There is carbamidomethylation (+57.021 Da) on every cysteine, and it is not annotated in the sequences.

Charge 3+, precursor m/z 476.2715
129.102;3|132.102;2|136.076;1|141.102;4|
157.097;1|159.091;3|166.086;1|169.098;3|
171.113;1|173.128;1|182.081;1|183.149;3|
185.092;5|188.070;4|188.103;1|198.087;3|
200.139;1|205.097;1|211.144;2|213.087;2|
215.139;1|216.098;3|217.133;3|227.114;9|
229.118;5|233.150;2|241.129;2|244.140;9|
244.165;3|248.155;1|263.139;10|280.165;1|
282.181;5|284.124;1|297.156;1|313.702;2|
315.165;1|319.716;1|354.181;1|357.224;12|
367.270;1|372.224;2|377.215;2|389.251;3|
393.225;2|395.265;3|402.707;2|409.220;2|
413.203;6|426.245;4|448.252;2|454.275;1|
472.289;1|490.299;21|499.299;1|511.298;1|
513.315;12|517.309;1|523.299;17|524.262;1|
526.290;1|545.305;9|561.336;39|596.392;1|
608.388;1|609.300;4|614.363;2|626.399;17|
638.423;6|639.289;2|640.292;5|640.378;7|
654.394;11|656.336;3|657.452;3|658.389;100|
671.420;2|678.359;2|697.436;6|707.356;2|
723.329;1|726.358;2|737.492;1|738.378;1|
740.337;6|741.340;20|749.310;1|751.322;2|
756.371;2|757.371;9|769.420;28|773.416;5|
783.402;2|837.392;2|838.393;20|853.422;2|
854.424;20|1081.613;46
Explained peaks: 132.102 (y1); 233.150 (y2); 389.251 (y3); 490.299 (y4); 561.336 (y5); 658.389 (y6); 773.416 (y7); 244.140 (b2); 357.224 (b3); 454.275 (b4); 654.394 (b6); 769.420 (b7); 215.139 (y2-H2O); 372.224 (y3-NH3); 472.289 (y4-H2O); 640.378 (y6-H2O); 227.114 (b2-NH3); 523.299 (b5-H2O); 626.399 (a6); 141.102 (int(PA-CO)); 157.097 (int(PS-CO)); 169.098 (int(PA)); 183.149 (int(LP-CO)); 185.092 (int(PS)); 211.144 (int(LP)); 213.087 (int(DP)); 229.118 (int(ID)); 284.124 (int(DPA)); 413.203 (int(PSID)); 426.245 (int(PATR))
Leading candidate: SRLPSIDPATRTL
Confidence: 99%
Other candidates: none
Molecular formula: C61H107N19O20
Theoretical neutral mass: 1425.7940 Da
Matched intensity: 54%
Taxon: Caenorhabditis elegans
Neutral mass: 1425.793 Da
Residues whose order the peaks leave open: S1-R2, S5-I6

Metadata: This sample is of Caenorhabditis elegans origin. Experimental condition: strain: syp-4::ha(ie29); gfp::cosa-1(meIs8); genotype: HA-tagged SYP-4, GFP-tagged COSA-1; material: meiotic nuclei from germline; time: young adult (48 hours after L1); medium: peptone-enriched nematode growth medium with E. coli OP50; treatment: bait: anti-HA antibody (SYP-4::HA); extract: anti-HA immunoprecipitation, in-gel digestion. Enzymatic digestion was performed using chymotrypsin.